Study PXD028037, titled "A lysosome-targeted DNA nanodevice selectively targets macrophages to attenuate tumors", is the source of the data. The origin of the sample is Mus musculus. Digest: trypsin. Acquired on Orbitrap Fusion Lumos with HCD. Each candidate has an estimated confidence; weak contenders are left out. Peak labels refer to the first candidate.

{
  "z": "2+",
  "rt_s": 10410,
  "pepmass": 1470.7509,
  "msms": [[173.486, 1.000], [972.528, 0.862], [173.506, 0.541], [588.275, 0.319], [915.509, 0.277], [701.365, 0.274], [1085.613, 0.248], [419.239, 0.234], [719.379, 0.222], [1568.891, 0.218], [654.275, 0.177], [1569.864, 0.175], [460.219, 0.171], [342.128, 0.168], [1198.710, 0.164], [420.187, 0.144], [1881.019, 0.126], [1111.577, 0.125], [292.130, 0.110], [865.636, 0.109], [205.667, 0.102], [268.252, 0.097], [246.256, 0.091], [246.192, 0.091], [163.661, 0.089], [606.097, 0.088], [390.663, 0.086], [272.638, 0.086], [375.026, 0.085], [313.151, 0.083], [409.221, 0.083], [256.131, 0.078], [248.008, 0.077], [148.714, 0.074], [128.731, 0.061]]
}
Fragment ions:
972.528,y10
588.275,b6-H2O
915.509,y9
701.365,b7-H2O
1085.613,y11
419.239,y3
719.379,b7
1568.891,y15
654.275,int. PEDPSQ
460.219,b5-H2O
1198.710,y12
420.187,int. SGFQ
1881.019,y18
1111.577,y21++
292.130,int. SGF
313.151,b4-H2O
256.131,b3-H2O
Hits:
- SVSGFQLPEDPSQPC(cam)ILIGPGTGIAPFR (0.90)
Modifications: carbamidomethylation on C15
Chemical formula: C132H206N34O40S
Calculated monoisotopic mass: 2939.4851 Da
Precursor mass error: +0.7 ppm
Backbone bonds with an ion: 8 of 27
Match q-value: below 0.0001
Source protein: Nitric oxide synthase, inducible (Nos2, P29477)
Taxon: Mus musculus
Precursor neutral mass: 2939.487 Da
Residues the ladder does not order: S1-L7, P8-D10, P11-Q13, P14-I16, P20-A25, P26-R28